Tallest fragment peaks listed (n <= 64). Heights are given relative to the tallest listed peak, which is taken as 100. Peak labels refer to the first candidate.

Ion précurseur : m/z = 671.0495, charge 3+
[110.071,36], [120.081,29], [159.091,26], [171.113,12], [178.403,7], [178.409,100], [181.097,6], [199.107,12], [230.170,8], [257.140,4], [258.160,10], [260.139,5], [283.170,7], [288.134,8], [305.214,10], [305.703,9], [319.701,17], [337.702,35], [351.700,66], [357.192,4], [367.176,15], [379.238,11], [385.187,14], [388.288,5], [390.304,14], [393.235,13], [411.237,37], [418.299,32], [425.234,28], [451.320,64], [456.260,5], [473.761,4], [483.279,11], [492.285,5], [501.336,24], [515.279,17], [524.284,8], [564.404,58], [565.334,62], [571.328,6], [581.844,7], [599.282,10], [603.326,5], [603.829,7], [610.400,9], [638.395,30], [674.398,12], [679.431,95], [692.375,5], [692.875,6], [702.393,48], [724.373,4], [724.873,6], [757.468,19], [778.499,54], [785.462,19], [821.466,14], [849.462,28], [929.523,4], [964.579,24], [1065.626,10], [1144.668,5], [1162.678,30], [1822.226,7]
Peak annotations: 451.320 is y1 +K[TMTpro]; 564.404 is y2 +L; 679.431 is y3 +D; 778.499 is y4 +V; 964.579 is y5 +W; 1065.626 is y6 +T; 1162.678 is y7 +P; 581.844 is y7^2; 418.299 is b1 +[TMTpro]-I; 565.334 is b2 +M[Oxidation]; 702.393 is b3 +H; 351.700 is b3^2; 849.462 is b4 +F; 425.234 is b4^2; 473.761 is b5^2 +P; 524.284 is b6^2 +T; 724.373 is b9^2 +WVD; 1144.668 is y7-18; 501.336 is b2-64; 638.395 is b3-64; 785.462 is b4-64; 515.279 is b6-18^2; 390.304 is a1; 674.398 is a3; 821.466 is a4; 171.113 is int PT-28; 181.097 is int PT-18; 199.107 is int PT; 260.139 is int TW-28; 288.134 is int TW; 367.176 is int PTW-18; 385.187 is int PTW; 599.282 is int PTWVD; 110.071 is imm H; 120.081 is imm F; 159.091 is imm W; 305.214 is whole tag; 724.873 is b9^2 13C
Sequence: [TMTpro]-IM[Oxidation]HFPTWVDLK[TMTpro]
Reliability: 99%
Modified residues: a TMTpro tag on the N-terminus, oxidation on M2 and a TMTpro tag on K11
Molecular formula: C83[13C]14H149N17[15N]4O22S
Calculated mass: 2010.1258 Da
Bonds covered: 10 of 10
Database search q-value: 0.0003
Organism: Homo sapiens
Residues whose order the peaks leave open: none

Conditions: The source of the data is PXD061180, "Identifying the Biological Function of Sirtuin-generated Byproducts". The sample comes from Homo sapiens. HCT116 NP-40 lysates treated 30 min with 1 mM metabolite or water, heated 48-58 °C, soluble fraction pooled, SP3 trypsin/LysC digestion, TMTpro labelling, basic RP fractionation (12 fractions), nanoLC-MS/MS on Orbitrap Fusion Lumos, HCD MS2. Sample conditions: strain: HCT116; material: cell lysate; extract: soluble fraction after 48-58 °C heat gradient; multiplexed treatments: water control, O-acetyl-ADP-ribose, ADP-ribose, nicotinamide, NAD, AMP (1 mM each). Proteolysis: trypsin. Setup: Orbitrap Fusion Lumos, HCD.